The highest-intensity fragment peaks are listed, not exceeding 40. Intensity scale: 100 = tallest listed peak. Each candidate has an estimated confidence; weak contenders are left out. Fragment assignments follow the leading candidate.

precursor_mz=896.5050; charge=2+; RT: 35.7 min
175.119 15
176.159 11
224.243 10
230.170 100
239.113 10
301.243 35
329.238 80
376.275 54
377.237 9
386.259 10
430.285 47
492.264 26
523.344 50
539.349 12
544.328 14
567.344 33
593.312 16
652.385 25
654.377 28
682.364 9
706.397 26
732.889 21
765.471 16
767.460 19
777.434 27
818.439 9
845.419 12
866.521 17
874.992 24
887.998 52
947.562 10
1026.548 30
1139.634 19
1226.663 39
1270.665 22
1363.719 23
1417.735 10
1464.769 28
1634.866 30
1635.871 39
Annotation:
m/z 175.12: y1
m/z 947.56: y8
m/z 544.33: b3
m/z 845.42: b6
m/z 230.17: whole tag
Candidate peptides: {"AK(+229.16)DEGDIVTAQLFR": "25%", "something unlisted": "75%"}

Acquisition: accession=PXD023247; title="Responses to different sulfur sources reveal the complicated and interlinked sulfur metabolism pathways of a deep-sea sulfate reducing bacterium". The sample was taken from Oceanidesulfovibrio marinus. Sample conditions: run type: fraction series; strain: CS1; material: cells. Digestion: trypsin. Tandem mass spectra were obtained on Q Exactive Plus by means of HCD fragmentation.